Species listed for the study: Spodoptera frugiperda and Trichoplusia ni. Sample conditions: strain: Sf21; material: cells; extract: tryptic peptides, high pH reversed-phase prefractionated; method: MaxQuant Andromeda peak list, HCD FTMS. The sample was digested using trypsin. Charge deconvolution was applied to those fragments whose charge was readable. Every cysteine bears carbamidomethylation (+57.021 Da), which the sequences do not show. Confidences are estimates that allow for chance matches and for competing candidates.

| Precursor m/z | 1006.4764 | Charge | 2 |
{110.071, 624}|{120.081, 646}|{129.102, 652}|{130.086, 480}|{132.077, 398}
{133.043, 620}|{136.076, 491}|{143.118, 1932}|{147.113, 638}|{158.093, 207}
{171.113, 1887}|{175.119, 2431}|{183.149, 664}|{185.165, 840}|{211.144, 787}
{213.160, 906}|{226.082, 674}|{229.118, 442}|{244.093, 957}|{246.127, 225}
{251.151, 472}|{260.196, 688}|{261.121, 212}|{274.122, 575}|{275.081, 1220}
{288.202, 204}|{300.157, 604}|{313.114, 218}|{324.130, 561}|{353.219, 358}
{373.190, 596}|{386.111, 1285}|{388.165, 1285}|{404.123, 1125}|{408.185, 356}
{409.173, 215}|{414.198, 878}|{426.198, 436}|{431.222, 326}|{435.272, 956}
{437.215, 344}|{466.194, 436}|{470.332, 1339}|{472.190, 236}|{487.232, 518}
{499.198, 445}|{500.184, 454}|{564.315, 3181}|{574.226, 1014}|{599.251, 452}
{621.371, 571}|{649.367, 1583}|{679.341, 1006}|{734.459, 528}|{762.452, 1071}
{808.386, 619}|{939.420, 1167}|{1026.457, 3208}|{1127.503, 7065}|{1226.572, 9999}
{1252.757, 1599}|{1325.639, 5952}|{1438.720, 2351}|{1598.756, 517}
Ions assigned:
  175.12 y1 +R
  288.20 y2 +I
  435.27 y3 +F
  564.32 y4 +E
  679.34 y5 +D
  808.39 y6 +E
  939.42 y7 +M
  1026.46 y8 +S
  1127.50 y9 +T
  1226.57 y10 +V
  1325.64 y11 +V
  1438.72 y12 +L
  1598.76 y13 +C
  171.11 b2 +AV
  300.16 b3 +E
  414.20 b4 +N
  574.23 b5 +C
  158.09 y1-NH3
  143.12 a2
  185.17 internal LV-CO
  213.16 internal LV
  226.08 internal EN-H2O
  229.12 internal VE
  244.09 internal EN
  246.13 internal CL-CO
  274.12 internal CL
  275.08 internal NC
  373.19 internal CLV
  386.11 internal ENC-H2O
  388.17 internal NCL
  404.12 internal ENC
  487.23 internal NCLV
  120.08 imm. F
  133.04 imm. C(cam)
First choice: AVENCLVVTSMEDEFIR - near certain, 99%
Molecular formula: C85H138N22O30S2 | Intensity explained: 76% | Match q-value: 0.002